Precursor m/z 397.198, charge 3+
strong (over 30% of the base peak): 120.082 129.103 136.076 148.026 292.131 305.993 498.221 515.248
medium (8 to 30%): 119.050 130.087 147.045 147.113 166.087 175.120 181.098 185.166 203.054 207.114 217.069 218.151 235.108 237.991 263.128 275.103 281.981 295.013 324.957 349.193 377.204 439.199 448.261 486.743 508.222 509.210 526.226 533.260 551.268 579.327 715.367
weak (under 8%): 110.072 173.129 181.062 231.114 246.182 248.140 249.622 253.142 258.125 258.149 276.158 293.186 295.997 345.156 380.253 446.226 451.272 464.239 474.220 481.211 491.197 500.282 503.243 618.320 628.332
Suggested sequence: YQFSLSSTEK [very strong, 99%]
PTMs: none
Monoisotopic mass: 1188.5663 Da
Share of listed intensity explained: 41%
From protein: Endoplasmic reticulum aminopeptidase 1 (ERAP1, Q9NZ08)
Precursor neutral mass: 1188.572 Da
Order not fixed by the main ion series: Y1-Q2
Peak annotations: [(136.076, "Imm-Y"), (292.131, "b2"), (120.082, "Imm-F"), (129.103, "y1-H2O"), (147.113, "y1"), (439.199, "b3"), (551.268, "y5"), (130.087, "y1-NH3"), (275.103, "b2-NH3"), (526.226, "b4"), (508.222, "b4-H2O"), (533.260, "y5-H2O"), (377.204, "y3"), (509.210, "b4-NH3"), (446.226, "y4-H2O"), (258.149, "y2-H2O"), (464.239, "y4"), (276.158, "y2")]

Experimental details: This sample is of Homo sapiens origin. Digest: trypsin. Fragmentation mode: HCD.